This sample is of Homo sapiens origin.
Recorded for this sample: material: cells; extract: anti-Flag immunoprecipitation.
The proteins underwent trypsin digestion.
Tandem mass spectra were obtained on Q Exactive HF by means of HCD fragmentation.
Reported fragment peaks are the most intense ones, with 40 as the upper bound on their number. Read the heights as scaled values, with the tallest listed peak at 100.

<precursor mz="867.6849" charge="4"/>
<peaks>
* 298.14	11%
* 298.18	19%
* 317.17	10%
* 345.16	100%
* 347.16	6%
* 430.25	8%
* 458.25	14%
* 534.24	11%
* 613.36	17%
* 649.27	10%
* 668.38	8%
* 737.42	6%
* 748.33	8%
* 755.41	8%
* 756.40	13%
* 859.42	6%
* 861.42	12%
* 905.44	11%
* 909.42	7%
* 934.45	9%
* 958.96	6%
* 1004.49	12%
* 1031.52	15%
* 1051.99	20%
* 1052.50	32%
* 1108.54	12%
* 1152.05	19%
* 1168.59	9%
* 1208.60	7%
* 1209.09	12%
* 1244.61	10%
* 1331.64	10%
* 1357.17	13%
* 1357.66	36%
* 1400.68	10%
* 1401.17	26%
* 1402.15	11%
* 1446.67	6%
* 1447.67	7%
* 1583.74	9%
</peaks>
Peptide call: C[+71.0371]GLLPISPEALSLGEVAYHDYHGILVDEEEK
Conf.: 70%
Alternative assignments: none
Peak assignments: b3 at 345.16; y18 2+ isotope at 1052.50; y25 2+ isotope at 1401.17; y18 2+ at 1051.99; int. PIS at 298.18; y20 2+ at 1152.05; y9 at 1031.52; b4 at 458.25; y24 2+ at 1357.17; y19 2+ at 1108.54; y21 2+ isotope at 1209.09; y7 at 861.42; int. PEA at 298.14; y4 at 534.24; y25 2+ at 1400.68; y5 at 649.27; y11 at 1331.64; a3 at 317.17; y13 at 1583.74; y10 at 1168.59; a4 at 430.25; b6 at 668.38; b7 at 755.41; y6 at 748.33; y21 2+ at 1208.60; y15 2+ at 909.42; y12 isotope at 1447.67; y16 2+ at 958.96; y12 at 1446.67